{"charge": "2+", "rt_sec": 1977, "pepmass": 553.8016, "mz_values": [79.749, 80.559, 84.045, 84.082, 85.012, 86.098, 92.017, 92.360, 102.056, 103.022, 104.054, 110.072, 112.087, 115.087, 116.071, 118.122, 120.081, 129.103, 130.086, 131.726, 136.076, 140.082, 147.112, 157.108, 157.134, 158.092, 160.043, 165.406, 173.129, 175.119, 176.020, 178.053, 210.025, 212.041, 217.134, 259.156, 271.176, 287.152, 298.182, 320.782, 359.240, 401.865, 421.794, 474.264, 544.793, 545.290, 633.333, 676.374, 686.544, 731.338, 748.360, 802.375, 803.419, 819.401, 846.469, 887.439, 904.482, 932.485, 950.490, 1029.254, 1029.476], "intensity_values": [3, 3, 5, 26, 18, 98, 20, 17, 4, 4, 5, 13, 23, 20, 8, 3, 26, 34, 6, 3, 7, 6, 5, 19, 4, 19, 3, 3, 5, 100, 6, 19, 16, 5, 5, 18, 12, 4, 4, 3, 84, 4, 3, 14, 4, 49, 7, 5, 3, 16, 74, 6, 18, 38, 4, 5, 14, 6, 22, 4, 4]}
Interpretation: RFSIEDALR, 99%
Modifications: none
Theoretical neutral mass: 1105.5880 Da
Intensity explained: 67%
Bonds covered: 6 of 8
Precursor neutral mass: 1105.589 Da
Residues whose order the peaks leave open: S3-E5
Fragment annotation:
E-18 immonium 84.045
L/I immonium 86.098
E immonium 102.056
R-17 immonium 112.087
F immonium 120.081
y1-18 157.108
y1-17 158.092
y1 175.119
y2-17 271.176
b2-17 287.152
y3 359.240
y4 474.264
precursor-18^2 544.793
precursor-17^2 545.290
b5 633.333
b6-17 731.338
b6 748.360
b7-17 802.375
y7 803.419
b7 819.401
a8 904.482
b8 932.485
y8 950.490

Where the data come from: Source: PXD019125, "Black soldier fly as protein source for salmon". The sample derives from Salmo salar. Sample details: material: skin mucus; time: 7 weeks of feeding. Protease for the digest: trypsin. Run on Q Exactive, fragmented with HCD.